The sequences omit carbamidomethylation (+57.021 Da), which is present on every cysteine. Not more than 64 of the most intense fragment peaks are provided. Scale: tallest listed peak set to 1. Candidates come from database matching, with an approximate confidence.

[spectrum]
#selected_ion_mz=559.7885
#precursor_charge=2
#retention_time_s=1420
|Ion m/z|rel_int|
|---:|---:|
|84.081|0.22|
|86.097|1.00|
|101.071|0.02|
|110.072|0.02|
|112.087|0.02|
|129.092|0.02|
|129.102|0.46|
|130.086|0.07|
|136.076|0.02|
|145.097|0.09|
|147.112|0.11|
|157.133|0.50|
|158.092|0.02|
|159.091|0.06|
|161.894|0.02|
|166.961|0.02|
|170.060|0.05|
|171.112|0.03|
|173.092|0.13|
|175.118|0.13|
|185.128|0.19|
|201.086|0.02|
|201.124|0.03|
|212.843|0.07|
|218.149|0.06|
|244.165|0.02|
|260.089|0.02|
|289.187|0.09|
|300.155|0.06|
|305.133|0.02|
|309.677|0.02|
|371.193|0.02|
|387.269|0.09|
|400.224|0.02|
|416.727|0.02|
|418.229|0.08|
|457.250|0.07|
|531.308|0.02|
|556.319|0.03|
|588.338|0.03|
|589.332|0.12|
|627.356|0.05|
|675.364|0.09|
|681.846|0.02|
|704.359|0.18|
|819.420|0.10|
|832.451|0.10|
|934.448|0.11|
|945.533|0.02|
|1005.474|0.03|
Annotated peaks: y1 +K at 147.112, y2 +A at 218.149, y3 +A at 289.187, y4 +E at 418.229, y5 +L at 531.308, y6 +G at 588.338, y7 +S at 675.364, y9 +GS at 819.420, y10 +D at 934.448, y11 +A at 1005.474, b2 +LA at 185.128, b3 +D at 300.155, y1-18 at 129.102, y1-17 at 130.086, y2-17 at 201.124, y4-18 at 400.224, a2 at 157.133, internal GL at 171.112, internal EA-28 at 173.092, internal EA at 201.086, internal DGS at 260.089, internal GLEA at 371.193, imm. K-17 at 84.081, imm. L/I at 86.097
ID: LADGSSGLEAAK [0.99]
Mods: none | Calculated monoisotopic mass: 1117.5615 Da | Matched intensity: 73% | Precursor neutral mass: 1117.562 Da

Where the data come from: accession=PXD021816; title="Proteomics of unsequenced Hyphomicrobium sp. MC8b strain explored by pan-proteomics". Sampled organism(s): Hyphomicrobium sp. MC8b. Digestion protease: trypsin. Analysis was carried out on Q Exactive HF.